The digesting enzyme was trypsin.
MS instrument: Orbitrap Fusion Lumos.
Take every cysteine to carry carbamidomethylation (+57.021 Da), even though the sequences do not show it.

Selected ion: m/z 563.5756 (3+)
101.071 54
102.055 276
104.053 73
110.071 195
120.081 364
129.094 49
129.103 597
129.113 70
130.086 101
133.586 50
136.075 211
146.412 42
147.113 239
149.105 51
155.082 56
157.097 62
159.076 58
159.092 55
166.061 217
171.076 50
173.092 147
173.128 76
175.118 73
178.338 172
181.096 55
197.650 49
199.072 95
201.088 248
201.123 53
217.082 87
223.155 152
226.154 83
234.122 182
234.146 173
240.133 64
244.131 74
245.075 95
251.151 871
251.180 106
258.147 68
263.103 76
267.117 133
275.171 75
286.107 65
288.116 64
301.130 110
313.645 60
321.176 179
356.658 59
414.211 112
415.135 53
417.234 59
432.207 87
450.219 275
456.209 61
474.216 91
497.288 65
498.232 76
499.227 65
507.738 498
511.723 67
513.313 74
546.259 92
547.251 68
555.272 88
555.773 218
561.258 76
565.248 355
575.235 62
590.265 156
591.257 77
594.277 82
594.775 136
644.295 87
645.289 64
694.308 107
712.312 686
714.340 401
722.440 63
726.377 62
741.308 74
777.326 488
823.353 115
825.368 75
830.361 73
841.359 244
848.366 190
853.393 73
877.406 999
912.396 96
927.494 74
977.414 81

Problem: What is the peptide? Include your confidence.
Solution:
* KDTESTDAEFDESSK: confident

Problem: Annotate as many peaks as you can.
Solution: y6 712.312, y1-H2O 129.103, b7 777.326, imm F 120.081, y5 565.248, imm E 102.055, y4 450.219, y7 841.359, y1 147.113, b8 848.366, y3 321.176, y2 234.146, b3(2+) 173.092, y7-H2O 823.353, y6-H2O 694.308, y1-NH3 130.086, y8 912.396, b4 474.216, y4-H2O 432.207, b6-H2O 644.295, b9 977.414, b5 561.258, b2 244.131, b8-H2O 830.361, b4-H2O 456.209, y6(2+) 356.658

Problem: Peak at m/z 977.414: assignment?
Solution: The ion at m/z 977.414 is b9, corresponding to the first 9 residues (KDTESTDAE), charge 1+.

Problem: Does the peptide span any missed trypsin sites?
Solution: 1: after K1.

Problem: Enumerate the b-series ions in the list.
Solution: b2, b3, b4, b5, b7, b8 and b9.

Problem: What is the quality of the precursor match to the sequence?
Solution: The calculated m/z is 563.5760, so the error is -0.6 ppm.